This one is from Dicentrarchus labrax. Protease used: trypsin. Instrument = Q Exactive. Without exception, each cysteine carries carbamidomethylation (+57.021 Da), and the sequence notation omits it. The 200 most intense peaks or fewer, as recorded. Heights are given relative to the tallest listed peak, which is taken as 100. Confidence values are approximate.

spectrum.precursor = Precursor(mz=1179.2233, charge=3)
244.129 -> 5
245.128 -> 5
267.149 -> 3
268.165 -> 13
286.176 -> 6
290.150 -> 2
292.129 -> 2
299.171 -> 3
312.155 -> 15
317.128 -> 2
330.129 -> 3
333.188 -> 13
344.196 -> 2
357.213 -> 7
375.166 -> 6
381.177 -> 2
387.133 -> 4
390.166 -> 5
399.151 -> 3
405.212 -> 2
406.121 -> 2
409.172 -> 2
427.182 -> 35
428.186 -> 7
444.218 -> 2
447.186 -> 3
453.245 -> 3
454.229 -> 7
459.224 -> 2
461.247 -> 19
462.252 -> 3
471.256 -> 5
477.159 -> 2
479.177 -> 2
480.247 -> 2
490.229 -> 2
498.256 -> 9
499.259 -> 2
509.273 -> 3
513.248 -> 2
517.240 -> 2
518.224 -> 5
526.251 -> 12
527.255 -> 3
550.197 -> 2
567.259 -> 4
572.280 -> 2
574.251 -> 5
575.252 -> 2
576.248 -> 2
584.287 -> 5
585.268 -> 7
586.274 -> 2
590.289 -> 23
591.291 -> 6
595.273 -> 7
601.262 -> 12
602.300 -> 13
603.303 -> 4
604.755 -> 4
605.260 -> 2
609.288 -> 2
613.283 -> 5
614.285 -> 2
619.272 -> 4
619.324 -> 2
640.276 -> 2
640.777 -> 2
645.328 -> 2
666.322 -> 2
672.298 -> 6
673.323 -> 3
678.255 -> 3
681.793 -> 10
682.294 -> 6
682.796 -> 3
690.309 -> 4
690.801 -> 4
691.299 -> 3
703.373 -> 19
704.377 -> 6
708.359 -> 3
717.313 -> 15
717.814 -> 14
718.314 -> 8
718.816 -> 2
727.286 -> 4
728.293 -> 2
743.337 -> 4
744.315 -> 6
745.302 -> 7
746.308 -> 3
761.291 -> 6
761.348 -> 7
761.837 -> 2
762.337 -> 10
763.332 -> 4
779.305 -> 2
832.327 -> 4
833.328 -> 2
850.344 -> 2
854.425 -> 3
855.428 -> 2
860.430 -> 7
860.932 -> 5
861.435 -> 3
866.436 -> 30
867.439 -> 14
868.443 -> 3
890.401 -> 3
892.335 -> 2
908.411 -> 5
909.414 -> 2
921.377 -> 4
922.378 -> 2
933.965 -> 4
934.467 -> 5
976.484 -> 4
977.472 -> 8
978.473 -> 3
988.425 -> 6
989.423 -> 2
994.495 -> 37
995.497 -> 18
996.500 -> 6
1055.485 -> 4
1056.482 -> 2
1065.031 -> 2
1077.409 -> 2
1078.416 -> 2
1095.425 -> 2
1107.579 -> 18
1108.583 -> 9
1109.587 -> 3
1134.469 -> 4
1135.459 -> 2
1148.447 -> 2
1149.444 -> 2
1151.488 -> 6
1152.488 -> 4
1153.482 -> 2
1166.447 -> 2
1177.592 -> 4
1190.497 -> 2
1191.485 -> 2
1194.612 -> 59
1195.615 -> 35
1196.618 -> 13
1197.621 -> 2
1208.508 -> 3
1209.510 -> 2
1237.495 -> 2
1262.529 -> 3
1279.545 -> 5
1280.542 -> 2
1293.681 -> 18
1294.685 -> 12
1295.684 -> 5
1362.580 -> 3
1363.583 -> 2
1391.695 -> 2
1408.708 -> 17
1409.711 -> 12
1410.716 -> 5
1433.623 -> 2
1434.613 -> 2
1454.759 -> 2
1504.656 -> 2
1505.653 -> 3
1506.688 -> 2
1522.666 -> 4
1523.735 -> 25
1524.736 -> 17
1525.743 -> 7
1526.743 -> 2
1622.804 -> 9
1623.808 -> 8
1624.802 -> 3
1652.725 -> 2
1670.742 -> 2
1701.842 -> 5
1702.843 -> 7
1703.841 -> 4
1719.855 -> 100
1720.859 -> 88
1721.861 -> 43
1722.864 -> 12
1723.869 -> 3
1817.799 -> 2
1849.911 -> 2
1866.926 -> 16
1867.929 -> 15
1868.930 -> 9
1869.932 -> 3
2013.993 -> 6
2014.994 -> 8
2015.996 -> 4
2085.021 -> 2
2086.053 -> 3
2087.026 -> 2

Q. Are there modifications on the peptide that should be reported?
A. Nope.

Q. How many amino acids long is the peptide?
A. 32 residues in total.

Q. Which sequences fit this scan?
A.
1. ATIANMCPEYGATAAFFPVDDVSIQYLEQTGR, 99%

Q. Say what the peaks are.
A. y3 (333.188) | y4 (461.247) | y5 (590.289) | y6 (703.373) | y7 (866.436) | y8 (994.495) | y9 (1107.579) | y10 (1194.612) | y11 (1293.681) | y12 (1408.708) | y13 (1523.735) | y14 (1622.804) | y15 (1719.855) | y15++ (860.430) | y16 (1866.926) | y16++ (933.965) | y17 (2013.993) | y18 (2085.021) | b3 (286.176) | b4 (357.213) | b5 (471.256) | b6 (602.300) | b9 (988.425) | b10 (1151.488) | b11 (1208.508) | b12 (1279.545) | b15 (1522.666) | y4-NH3 (444.218) | y5-H2O (572.280) | y8-H2O (976.484) | y8-NH3 (977.472) | y10-NH3 (1177.592) | y15-H2O (1701.842) | y15-NH3 (1702.843) | y16-NH3 (1849.911) | b3-H2O (268.165) | b5-H2O (453.245) | b5-NH3 (454.229) | b6-H2O (584.287) | b6-NH3 (585.268) | b7-H2O (744.315) | b7-NH3 (745.302) | b10-NH3 (1134.469) | b11-H2O (1190.497) | b11-NH3 (1191.485) | b12-NH3 (1262.529) | b13-H2O (1362.580) | b14-H2O (1433.623) | b14-NH3 (1434.613) | b15-H2O (1504.656) | b15-NH3 (1505.653) | int(ATA) (244.129) | int(FP) (245.128) | int(AAF) (290.150) | int(QY) (292.129) | int(IAN) (299.171) | int(PVD) (312.155) | int(ANM) (317.128) | int(VDD) (330.129) | int(FPV) (344.196) | int(CPE) (387.133) | int(PEY) (390.166) | int(IQY) (405.212) | int(NMC) (406.121) | int(PVDD) (427.182) | int(PEYG) (447.186) | int(FPVD) (459.224) | int(ANMC) (477.159) | int(PEYGA) (518.224) | int(PVDDV) (526.251) | int(CPEY) (550.197) | int(PVDDVS) (613.283) | int(PEYGAT) (619.272) | int(PVDD) M+1 (428.186) | y4 M+1 (462.252) | int(PVDDV) M+1 (527.255) | b6-NH3 M+1 (586.274) | y5 M+1 (591.291) | b6 M+1 (603.303) | int(PVDDVS) M+1 (614.285) | y6 M+1 (704.377) | b7-NH3 M+1 (746.308) | y15++ M+1 (860.932) | y15++ M+2 (861.435) | y7 M+1 (867.439) | y7 M+2 (868.443) | y16++ M+1 (934.467) | y8-NH3 M+1 (978.473) | b9 M+1 (989.423) | y8 M+1 (995.497) | y8 M+2 (996.500) | y9 M+1 (1108.583) | y9 M+2 (1109.587) | b10 M+1 (1152.488) | b10 M+2 (1153.482) | y10 M+1 (1195.615) | y10 M+2 (1196.618) | y10 M+3 (1197.621) | b11 M+1 (1209.510) | b12 M+1 (1280.542) | y11 M+1 (1294.685) | y11 M+2 (1295.684) | b13-H2O M+1 (1363.583) | y12 M+1 (1409.711) | y12 M+2 (1410.716) | y13 M+1 (1524.736) | y13 M+2 (1525.743) | y13 M+3 (1526.743) | y14 M+1 (1623.808) | y14 M+2 (1624.802) | y15-NH3 M+1 (1703.841) | y15 M+1 (1720.859) | y15 M+2 (1721.861) | y15 M+3 (1722.864) | y16 M+1 (1867.929) | y16 M+2 (1868.930) | y16 M+3 (1869.932) | y17 M+1 (2014.994) | y17 M+2 (2015.996)

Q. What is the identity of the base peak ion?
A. For m/z 1719.855, the assignment is y15: the last 15 residues (PVDDVSIQYLEQTGR), charge 1+.

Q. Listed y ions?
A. y3, y4, y5, y6, y7, y8, y9, y10, y11, y12, y13, y14, y15, y16, y17 and y18.